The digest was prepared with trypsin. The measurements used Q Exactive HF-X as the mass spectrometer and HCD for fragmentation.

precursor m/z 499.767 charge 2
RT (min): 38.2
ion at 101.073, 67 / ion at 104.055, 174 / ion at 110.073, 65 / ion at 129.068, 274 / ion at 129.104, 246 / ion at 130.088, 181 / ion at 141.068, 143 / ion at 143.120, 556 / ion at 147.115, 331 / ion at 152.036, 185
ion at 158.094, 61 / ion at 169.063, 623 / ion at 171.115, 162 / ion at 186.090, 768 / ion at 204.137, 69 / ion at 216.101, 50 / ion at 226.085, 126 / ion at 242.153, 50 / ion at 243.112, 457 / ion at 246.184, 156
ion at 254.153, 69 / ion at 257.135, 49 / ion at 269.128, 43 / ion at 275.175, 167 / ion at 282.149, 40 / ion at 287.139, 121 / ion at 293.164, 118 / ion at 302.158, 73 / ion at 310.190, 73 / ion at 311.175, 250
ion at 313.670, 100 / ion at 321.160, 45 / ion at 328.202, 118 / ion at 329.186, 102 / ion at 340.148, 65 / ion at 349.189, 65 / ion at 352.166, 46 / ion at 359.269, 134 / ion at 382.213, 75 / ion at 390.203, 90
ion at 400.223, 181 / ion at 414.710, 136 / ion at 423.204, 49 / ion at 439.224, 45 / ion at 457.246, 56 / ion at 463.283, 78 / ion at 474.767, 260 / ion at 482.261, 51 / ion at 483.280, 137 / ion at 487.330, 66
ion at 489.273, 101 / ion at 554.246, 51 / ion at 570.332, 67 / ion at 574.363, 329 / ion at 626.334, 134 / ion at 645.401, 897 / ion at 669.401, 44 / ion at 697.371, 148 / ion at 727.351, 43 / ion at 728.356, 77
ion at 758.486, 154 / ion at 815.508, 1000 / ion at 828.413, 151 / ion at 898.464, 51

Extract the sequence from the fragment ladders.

The precursor m/z of 499.767 at charge 2+ translates to a neutral mass of 997.519 Da.

y ions: C-terminus first, starting mass water plus a proton (19.018):
y1 147.115: +128.097 = K
y2 204.137: +57.022 = G
y3 275.175: +71.038 = A
y4 390.203: +115.028 = D
y5 489.273: +99.070 = V
y6 626.334: +137.061 = H
y7 697.371: +71.037 = A
y8 828.413: +131.042 = M
Remaining mass between the last y ion and MH+: 170.11 = a gap consistent with A + V, or G + L/I

Take a proton (1.007) as the start and read the b series from the N-terminus:
b2 171.115: +170.108 = a gap consistent with A + V, or G + L/I
b3 302.158: +131.043 = M

Reading, N- to C-terminus: (170.108 Da)MAHVDAGK (unresolved stretches are given as masses).

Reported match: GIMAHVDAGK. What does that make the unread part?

170.108: GI, 170.106 by calculation
Whole peptide: calculated 997.502 Da, measured 997.519.

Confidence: 0.99
Peaks accounted for:
imm M	104.055
imm H	110.073
y1-H2O+	129.104
y1-NH3+	130.088
a2+	143.120
y1+	147.115
b2+	171.115
y2+	204.137
y3+	275.175
b3+	302.158
y6++	313.670
int(MAH)	340.148
y7++	349.189
int(HVD)	352.166
y4+	390.203
y8++	414.710
int(AHVD)	423.204
y5+	489.273
y6+	626.334
y7+	697.371
y8+	828.413